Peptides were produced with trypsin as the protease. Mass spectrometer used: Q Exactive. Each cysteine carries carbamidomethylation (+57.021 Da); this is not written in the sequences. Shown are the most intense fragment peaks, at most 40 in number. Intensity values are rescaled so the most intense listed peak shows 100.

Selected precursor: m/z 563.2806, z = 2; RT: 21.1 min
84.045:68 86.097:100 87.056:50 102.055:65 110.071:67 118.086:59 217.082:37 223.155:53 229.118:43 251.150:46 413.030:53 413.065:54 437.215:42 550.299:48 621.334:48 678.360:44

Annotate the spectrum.
118.09 = y1 +V | 251.15 = b2 +HI | 437.22 = b4 +AD | 550.30 = b5 +L | 621.33 = b6 +A | 678.36 = b7 +G | 229.12 = y2-H2O | 223.16 = a2 | 217.08 = SE internal | 84.05 = imm. E-H2O | 86.10 = imm. L/I | 87.06 = imm. N | 102.06 = imm. E | 110.07 = imm. H

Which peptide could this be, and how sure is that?
1) HIADLAGNSEV [99%]

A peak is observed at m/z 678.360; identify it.
The annotation at m/z 678.360 is b7, which stands for the first 7 residues (HIADLAG), charge 1+.

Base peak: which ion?
m/z 86.097: imm. L/I, the immonium ion of leucine or isoleucine.